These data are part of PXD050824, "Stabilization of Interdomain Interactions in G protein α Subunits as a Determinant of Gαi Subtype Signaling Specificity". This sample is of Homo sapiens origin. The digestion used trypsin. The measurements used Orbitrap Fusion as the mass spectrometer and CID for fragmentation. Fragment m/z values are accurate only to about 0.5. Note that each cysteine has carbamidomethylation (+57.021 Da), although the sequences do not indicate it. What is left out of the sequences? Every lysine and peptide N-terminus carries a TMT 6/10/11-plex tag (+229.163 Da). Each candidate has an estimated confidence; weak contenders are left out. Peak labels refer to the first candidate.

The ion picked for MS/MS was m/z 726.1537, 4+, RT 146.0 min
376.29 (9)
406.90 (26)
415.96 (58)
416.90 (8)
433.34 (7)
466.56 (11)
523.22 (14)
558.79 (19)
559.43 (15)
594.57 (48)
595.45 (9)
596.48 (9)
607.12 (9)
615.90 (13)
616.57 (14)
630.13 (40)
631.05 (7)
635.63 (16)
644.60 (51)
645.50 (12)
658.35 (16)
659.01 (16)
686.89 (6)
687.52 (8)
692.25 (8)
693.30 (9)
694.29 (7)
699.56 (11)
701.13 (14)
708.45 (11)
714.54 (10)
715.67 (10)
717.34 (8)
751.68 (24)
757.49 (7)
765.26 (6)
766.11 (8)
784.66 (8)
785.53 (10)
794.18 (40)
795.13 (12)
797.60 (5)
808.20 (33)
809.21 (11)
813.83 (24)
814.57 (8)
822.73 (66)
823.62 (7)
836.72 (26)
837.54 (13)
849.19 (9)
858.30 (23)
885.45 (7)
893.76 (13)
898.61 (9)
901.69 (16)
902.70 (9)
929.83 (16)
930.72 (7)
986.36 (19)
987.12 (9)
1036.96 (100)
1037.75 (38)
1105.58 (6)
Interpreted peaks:
mz,ion
376.29,y1
433.34,y2
596.48,y3
693.30,y4
415.96,y5²⁺
466.56,y6²⁺
615.90,y8²⁺
644.60,y9²⁺
794.18,y12²⁺
822.73,y13²⁺
858.30,y14²⁺
893.76,y15²⁺
898.61,b6
594.57,b9²⁺
630.13,b10²⁺
658.35,b11²⁺
686.89,b12²⁺
751.68,b13²⁺
808.20,b14²⁺
836.72,b15²⁺
929.83,b16²⁺
986.36,b17²⁺
1036.96,b18²⁺
701.13,y10²⁺ or y18-H2O³⁺
Best candidate: EVVLLDFAAAGGELGWLTHPYGK 0.99
Modified residues: only the fixed ones | Molecular formula: C131[13C]8H211N29[15N]2O36 | Theoretical neutral mass: 2900.5842 Da | Precursor mass error: +0.5 ppm | Bond coverage: 16 of 22 | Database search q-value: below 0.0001 | Taxon: Homo sapiens | Measured neutral mass: 2900.586 Da | Order not fixed by the main ion series: E1-D6, F7-A8